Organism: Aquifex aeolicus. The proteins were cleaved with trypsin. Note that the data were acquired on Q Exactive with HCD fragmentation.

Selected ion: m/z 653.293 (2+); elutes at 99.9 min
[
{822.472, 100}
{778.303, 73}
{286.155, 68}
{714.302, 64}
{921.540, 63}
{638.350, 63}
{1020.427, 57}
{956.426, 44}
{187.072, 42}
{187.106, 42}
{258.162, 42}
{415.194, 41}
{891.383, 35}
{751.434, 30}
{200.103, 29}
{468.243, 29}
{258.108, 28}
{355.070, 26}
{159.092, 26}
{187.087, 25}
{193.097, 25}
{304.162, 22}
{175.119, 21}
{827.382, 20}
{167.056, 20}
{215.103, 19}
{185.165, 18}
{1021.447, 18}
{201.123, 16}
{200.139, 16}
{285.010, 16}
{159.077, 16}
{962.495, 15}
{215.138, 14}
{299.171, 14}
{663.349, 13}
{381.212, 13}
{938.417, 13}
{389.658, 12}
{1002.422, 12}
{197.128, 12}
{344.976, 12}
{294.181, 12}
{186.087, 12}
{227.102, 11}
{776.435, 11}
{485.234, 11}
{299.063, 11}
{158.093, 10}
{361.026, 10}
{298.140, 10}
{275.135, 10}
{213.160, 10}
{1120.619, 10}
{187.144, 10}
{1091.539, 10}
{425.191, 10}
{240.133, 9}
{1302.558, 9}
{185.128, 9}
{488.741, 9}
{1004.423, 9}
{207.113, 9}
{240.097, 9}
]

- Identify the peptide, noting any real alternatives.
  1. VWELPM[+15.9949]DDER: firm, 99%

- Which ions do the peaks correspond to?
  158.093: y1-NH3 | 159.092: imm W | 175.119: y1 | 258.162: a2 | 286.155: b2 | 304.162: y2 | 389.658: y6^2 | 415.194: b3 | 714.302: y6-CH4SO | 778.303: y6 | 891.383: y7 | 956.426: y8-CH4SO | 1002.422: b8 | 1020.427: y8
Probable co-eluting peptide: GEAQVAIGISSFK (2+), giving 187.072: b2 | 258.108: b3 | 294.181: y2 | 381.212: y3 | 468.243: y4 | 485.234: b5 | 638.350: y6 | 751.434: y7 | 822.472: y8 | 921.540: y9